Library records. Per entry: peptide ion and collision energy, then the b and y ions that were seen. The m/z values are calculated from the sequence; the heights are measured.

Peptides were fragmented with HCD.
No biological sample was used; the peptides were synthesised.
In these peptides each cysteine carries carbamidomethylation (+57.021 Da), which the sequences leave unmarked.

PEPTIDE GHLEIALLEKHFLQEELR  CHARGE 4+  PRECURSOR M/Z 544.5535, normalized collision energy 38
> 175.119 59 [y1]
> 195.088 100 [b2]
> 288.203 49 [y2]
> 308.172 48 [b3]
> 417.246 21 [y3]
> 437.214 74 [b4]
> 536.283 40 [y8²⁺]
> 546.288 47 [y4]
> 550.298 51 [b5]
> 600.330 13 [y9²⁺]
> 621.336 77 [b6]
> 623.347 4 [y15³⁺]
> 664.852 11 [y10²⁺]
> 674.347 49 [y5]
> 721.394 20 [y11²⁺]
> 734.420 21 [b7]
> 777.936 3 [y12²⁺]
> 787.431 62 [y6]
> 813.454 3 [y13²⁺]
> 934.499 70 [y7]
> 934.517 70 [y15²⁺]
> 1071.558 39 [y8]
> 1199.653 4 [y9]

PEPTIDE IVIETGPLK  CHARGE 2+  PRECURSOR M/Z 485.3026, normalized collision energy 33
> 147.113 5 [y1]
> 213.160 25 [b2]
> 260.197 2 [y2]
> 357.250 12 [y3]
> 379.226 1 [y7²⁺]
> 414.271 15 [y4]
> 515.319 31 [y5]
> 644.361 25 [y6]
> 757.445 100 [y7]
> 856.514 24 [y8]

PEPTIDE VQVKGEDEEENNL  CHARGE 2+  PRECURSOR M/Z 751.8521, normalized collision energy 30
> 132.102 4 [y1]
> 228.134 100 [b2]
> 246.145 25 [y2]
> 327.203 31 [b3]
> 360.188 9 [y3]
> 443.219 4 [b8²⁺]
> 455.298 4 [b4]
> 489.230 3 [y4]
> 507.741 19 [b9²⁺]
> 512.319 4 [b5]
> 572.262 19 [b10²⁺]
> 618.273 1 [y5]
> 629.283 16 [b11²⁺]
> 641.362 16 [b6]
> 686.305 14 [b12²⁺]
> 756.389 18 [b7]
> 885.431 20 [b8]
> 1014.474 33 [b9]
> 1143.516 30 [b10]
> 1176.501 5 [y10]
> 1257.559 21 [b11]
> 1275.570 11 [y11]
> 1371.602 2 [b12]

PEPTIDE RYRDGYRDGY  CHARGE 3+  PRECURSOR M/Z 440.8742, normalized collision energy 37
> 182.081 59 [y1]
> 238.640 29 [b3²⁺]
> 239.103 19 [y2]
> 296.154 100 [b4²⁺]
> 320.172 43 [b2]
> 324.664 15 [b5²⁺]
> 354.130 2 [y3]
> 406.196 37 [b6²⁺]
> 484.246 11 [b7²⁺]
> 501.225 58 [y8²⁺]
> 510.231 52 [y4]
> 570.271 6 [b9²⁺]
> 582.757 65 [y9²⁺]
> 673.294 28 [y5]
> 730.315 75 [y6]
> 811.385 8 [b6]
> 845.342 26 [y7]

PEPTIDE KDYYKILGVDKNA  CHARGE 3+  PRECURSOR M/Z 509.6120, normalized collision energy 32
> 204.098 20 [y2]
> 204.100 20 [b3²⁺]
> 244.129 74 [b2]
> 332.193 21 [y3]
> 349.679 4 [b5²⁺]
> 358.701 11 [y7²⁺]
> 406.221 35 [b6²⁺]
> 407.193 19 [b3]
> 415.243 3 [y8²⁺]
> 447.220 31 [y4]
> 462.763 15 [b7²⁺]
> 479.290 6 [y9²⁺]
> 491.274 6 [b8²⁺]
> 546.288 17 [y5]
> 560.822 7 [y10²⁺]
> 570.256 43 [b4]
> 598.322 15 [b10²⁺]
> 603.310 100 [y6]
> 642.353 11 [y11²⁺]
> 662.369 14 [b11²⁺]
> 698.351 65 [b5]
> 699.867 22 [y12²⁺]
> 716.394 61 [y7]
> 719.390 3 [b12²⁺]
> 811.435 27 [b6]
> 829.478 13 [y8]
> 924.519 3 [b7]
> 957.573 6 [y9]
> 1080.609 5 [b9]
> 1195.636 6 [b10]

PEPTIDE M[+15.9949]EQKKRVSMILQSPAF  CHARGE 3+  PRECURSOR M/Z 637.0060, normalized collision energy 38
> 166.086 100 [y1]
> 237.123 14 [y2]
> 277.085 5 [b2]
> 334.176 39 [y3]
> 409.221 15 [b6²⁺]
> 421.208 7 [y4]
> 502.271 8 [b8²⁺]
> 567.792 20 [b9²⁺]
> 624.334 51 [b10²⁺]
> 624.842 25 [y11²⁺]
> 680.876 37 [b11²⁺]
> 744.905 13 [b12²⁺]
> 788.421 15 [b13²⁺]
> 817.435 10 [b6]
> 993.507 7 [y9]
> 1092.576 7 [y10]

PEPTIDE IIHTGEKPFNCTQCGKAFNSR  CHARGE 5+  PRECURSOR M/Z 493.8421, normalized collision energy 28
> 175.119 10 [y1]
> 227.175 6 [b2]
> 361.701 4 [y6²⁺]
> 364.234 12 [b3]
> 376.194 11 [y3]
> 379.873 5 [b10³⁺]
> 390.212 27 [y7²⁺]
> 433.217 4 [b11³⁺]
> 470.227 100 [y8²⁺]
> 512.285 6 [b9²⁺]
> 523.262 13 [y4]
> 534.256 35 [y9²⁺]
> 569.306 20 [b10²⁺]
> 584.780 49 [y10²⁺]
> 594.299 38 [y5]
> 649.322 11 [b11²⁺]
> 651.346 6 [b6]
> 664.795 14 [y11²⁺]
> 699.845 16 [b12²⁺]
> 701.323 22 [y18³⁺]
> 779.416 9 [y7]
> 843.877 10 [y14²⁺]
> 843.890 10 [b14²⁺]
> 939.447 5 [y8]

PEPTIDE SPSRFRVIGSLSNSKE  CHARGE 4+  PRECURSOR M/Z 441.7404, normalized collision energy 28
> 148.060 9 [y1]
> 185.092 1 [b2]
> 276.155 7 [y2]
> 282.635 5 [y5²⁺]
> 334.194 1 [b9³⁺]
> 339.177 1 [y6²⁺]
> 363.187 10 [y3]
> 366.201 1 [b6²⁺]
> 415.735 1 [b7²⁺]
> 429.910 3 [b12³⁺]
> 472.277 1 [b8²⁺]
> 477.230 19 [y4]
> 500.788 12 [b9²⁺]
> 517.280 1 [y10²⁺]
> 527.290 1 [y14³⁺]
> 539.634 1 [b15³⁺]
> 544.304 100 [b10²⁺]
> 559.641 1 [y15³⁺]
> 564.262 23 [y5]
> 600.846 39 [b11²⁺]
> 644.362 7 [b12²⁺]
> 701.383 2 [b13²⁺]

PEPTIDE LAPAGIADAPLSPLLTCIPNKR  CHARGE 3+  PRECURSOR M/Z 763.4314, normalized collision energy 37
> 175.119 34 [y1]
> 185.128 21 [b2]
> 257.658 3 [y4²⁺]
> 282.181 11 [b3]
> 303.214 6 [y2]
> 410.240 30 [b5]
> 444.740 9 [y7²⁺]
> 501.282 11 [y8²⁺]
> 514.310 98 [y4]
> 523.324 5 [b6]
> 606.350 36 [y10²⁺]
> 627.394 22 [y5]
> 649.866 19 [y11²⁺]
> 754.935 24 [y13²⁺]
> 787.424 45 [y6]
> 790.453 10 [y14²⁺]
> 888.472 99 [y7]
> 1001.556 61 [y8]
> 1114.640 17 [y9]
> 1211.693 100 [y10]
> 1298.725 25 [y11]
> 1411.809 8 [y12]
> 1508.862 27 [y13]

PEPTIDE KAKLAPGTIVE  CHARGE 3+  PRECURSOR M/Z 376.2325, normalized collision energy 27
> 148.060 100 [y1]
> 200.139 74 [b2]
> 247.129 11 [y2]
> 328.234 2 [b3]
> 384.242 33 [b8²⁺]
> 440.784 31 [b9²⁺]
> 666.430 5 [b7]
> 767.477 55 [b8]
> 880.561 31 [b9]